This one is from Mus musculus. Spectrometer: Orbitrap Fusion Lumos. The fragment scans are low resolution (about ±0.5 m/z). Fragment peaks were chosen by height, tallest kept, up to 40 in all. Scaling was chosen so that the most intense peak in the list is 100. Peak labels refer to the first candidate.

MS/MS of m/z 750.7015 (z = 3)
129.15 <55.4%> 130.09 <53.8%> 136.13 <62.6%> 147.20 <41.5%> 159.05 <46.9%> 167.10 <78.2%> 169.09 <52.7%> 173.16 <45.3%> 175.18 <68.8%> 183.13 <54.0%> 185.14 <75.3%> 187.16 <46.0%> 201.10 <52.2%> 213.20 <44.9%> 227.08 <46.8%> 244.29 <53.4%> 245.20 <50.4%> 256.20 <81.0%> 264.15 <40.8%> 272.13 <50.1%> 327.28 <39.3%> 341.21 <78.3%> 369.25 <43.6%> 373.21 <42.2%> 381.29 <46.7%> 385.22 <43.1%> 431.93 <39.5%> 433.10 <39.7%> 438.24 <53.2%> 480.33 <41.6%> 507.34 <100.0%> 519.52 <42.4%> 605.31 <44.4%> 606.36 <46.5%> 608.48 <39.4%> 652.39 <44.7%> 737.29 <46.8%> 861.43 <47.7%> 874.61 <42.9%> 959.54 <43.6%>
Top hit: none found
Measured neutral mass: 2249.083 Da